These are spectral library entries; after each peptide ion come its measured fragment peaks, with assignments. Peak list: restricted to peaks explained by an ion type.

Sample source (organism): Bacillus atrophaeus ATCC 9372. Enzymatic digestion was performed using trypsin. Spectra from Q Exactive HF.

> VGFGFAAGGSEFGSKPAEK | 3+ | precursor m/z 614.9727
129.102 / 521 <a2>
130.086 / 146 <y1-NH3>
147.112 / 223 <y1>
157.097 / 236 <b2>
177.102 / 545 <int GF-CO>
191.117 / 119 <int FA-CO>
205.097 / 572 <int GF>
219.112 / 151 <int FA>
258.144 / 87 <y2-H2O>
262.118 / 220 <int GFG>
276.132 / 377 <int GFA>
298.141 / 93 <int PAE>
347.172 / 132 <int GFAA>
352.164 / 144 <int FGF>
361.186 / 164 <b4>
409.187 / 95 <int GFGF>
432.233 / 142 <y8++>
444.244 / 999 <y4>
568.781 / 201 <y11++>
572.339 / 105 <y5>
597.295 / 729 <y12++>
632.811 / 710 <y13++>
668.330 / 760 <y14++>
716.392 / 801 <y7>
741.858 / 161 <y15++>
742.361 / 228 <y15++ isotope>
770.372 / 452 <y16++>
863.462 / 684 <y8>
872.418 / 177 <y18++>
992.494 / 213 <y9>
1079.525 / 154 <y10>
1136.547 / 305 <y11>
1193.576 / 660 <y12>
1264.610 / 366 <y13>
1335.646 / 141 <y14>
Probability: 99%

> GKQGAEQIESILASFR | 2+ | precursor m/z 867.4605
120.081 / 247 <Imm-F>
175.119 / 354 <y1>
185.128 / 98 <int LA>
186.087 / 131 <int QG>
186.123 / 517 <b2>
201.123 / 108 <int SI>
257.124 / 141 <int QGA>
296.171 / 214 <b3-H2O>
297.155 / 131 <b3-NH3>
314.181 / 379 <b3>
409.219 / 335 <y3>
442.241 / 160 <b5>
480.254 / 452 <y4>
571.279 / 164 <b6>
593.340 / 422 <y5>
699.338 / 144 <b7>
706.424 / 147 <y6>
765.896 / 315 <y14-H2O++>
774.897 / 110 <y14++>
793.460 / 553 <y7>
812.420 / 134 <b8>
858.948 / 406 <p-NH3++>
922.500 / 999 <y8>
1035.580 / 702 <y9>
1145.633 / 108 <y10-H2O>
1146.615 / 131 <y10-NH3>
1163.644 / 698 <y10>
1292.681 / 785 <y11>
1325.707 / 103 <b13>
1326.709 / 117 <b13 isotope>
1363.716 / 316 <y12>
1420.738 / 887 <y13>
1531.760 / 230 <y14-NH3>
1548.777 / 177 <y14>
Probability: 99%